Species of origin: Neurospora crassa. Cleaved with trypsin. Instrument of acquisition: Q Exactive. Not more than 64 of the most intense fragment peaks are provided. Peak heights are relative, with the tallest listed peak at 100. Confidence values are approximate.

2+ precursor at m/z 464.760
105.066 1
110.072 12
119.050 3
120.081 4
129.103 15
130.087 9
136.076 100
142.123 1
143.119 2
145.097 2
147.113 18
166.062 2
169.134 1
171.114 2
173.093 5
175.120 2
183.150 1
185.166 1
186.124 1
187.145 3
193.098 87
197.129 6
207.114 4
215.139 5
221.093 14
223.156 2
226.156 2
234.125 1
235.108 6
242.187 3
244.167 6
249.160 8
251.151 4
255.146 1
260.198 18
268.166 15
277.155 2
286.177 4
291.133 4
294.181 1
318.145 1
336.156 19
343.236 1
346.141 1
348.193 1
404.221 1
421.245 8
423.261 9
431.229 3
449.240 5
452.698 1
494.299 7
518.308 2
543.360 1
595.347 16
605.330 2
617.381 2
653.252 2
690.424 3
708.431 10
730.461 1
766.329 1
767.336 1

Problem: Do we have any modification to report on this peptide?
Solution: No reportable modification.

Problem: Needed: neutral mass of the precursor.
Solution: 927.505 Da, found by subtracting 1.00728 from the m/z and multiplying the difference by 2.

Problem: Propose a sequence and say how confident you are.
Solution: GYLTAYLK
Confidence in the match: very strong, 99%

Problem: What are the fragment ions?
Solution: y1-H2O = 129.103, y1-NH3 = 130.087, immonium Y = 136.076, int TA-CO = 145.097, y1 = 147.113, int TA = 173.093, int LT-CO = 187.145, a2 = 193.098, int LT-H2O = 197.129, int AY-CO = 207.114, int LT = 215.139, b2 = 221.093, int AY = 235.108, y2-H2O = 242.187, int YL-CO = 249.160, y2 = 260.198, int LTA-H2O = 268.166, int YL = 277.155, int LTA = 286.177, int TAY-H2O = 318.145, int TAY = 336.156, int AYL = 348.193, y3 = 423.261, int YLTA = 449.240, y4 = 494.299, y5 = 595.347, y6-H2O = 690.424, y6 = 708.431

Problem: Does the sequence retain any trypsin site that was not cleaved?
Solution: No site was missed.

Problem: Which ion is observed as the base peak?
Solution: Assignment for m/z 136.076: immonium Y, i.e. the immonium ion of tyrosine.

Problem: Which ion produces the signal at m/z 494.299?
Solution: The peak at m/z 494.299 is the ion y4, which here means the last 4 residues (AYLK), charge 1+.